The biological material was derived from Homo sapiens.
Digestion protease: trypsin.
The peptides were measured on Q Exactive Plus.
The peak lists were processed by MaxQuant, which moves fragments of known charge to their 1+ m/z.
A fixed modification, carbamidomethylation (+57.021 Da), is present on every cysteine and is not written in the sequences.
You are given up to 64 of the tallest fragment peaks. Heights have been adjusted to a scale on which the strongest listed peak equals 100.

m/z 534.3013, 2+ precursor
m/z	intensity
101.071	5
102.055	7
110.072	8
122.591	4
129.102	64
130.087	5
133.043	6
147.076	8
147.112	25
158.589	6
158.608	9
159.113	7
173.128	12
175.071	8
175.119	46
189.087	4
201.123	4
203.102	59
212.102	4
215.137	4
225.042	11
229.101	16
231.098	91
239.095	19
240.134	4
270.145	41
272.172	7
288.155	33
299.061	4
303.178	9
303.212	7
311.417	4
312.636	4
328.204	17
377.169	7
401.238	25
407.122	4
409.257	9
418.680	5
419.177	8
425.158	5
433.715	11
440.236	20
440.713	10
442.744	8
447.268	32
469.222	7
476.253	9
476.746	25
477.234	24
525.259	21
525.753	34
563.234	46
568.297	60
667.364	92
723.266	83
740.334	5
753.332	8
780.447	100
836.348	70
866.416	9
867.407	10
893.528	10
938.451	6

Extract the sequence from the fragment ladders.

Converting the precursor at m/z 534.3013 (2+) to neutral mass gives 1066.588 Da.

y series (read from the C-terminus; start 19.018, water plus a proton):
y1 175.119: +156.101 = R
y2 303.178: +128.059 = Q
y3 440.236: +137.058 = H
y4 568.297: +128.061 = Q
y5 667.364: +99.067 = V
y6 780.447: +113.083 = L/I
y7 893.528: +113.081 = L/I
Step from the final y ion to the whole peptide (MH+): 174.07 = a gap consistent with S + S

b ladder, starting at 1.007 for a proton, read from the N-terminus:
b2 175.071: +174.064 = a gap consistent with S + S
b3 288.155: +113.084 = L/I
b4 401.238: +113.083 = L/I

Reading, N- to C-terminus: [174.064 Da]LLVQHQR (unresolved stretches are given as masses). Read L as L or I.

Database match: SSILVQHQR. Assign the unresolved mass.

174.064: SS, 174.064 by calculation
Total: 1066.588 Da calculated, 1066.588 Da from the precursor.

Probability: 99%
Annotation: 101.071: imm. Q | 110.072: imm. H | 147.076: a2 | 175.071: b2 | 175.119: y1 | 270.145: b3-H2O | 288.155: b3 | 303.178: y2 | 401.238: b4 | 440.236: y3 | 447.268: y7(2+) | 568.297: y4 | 667.364: y5 | 780.447: y6 | 893.528: y7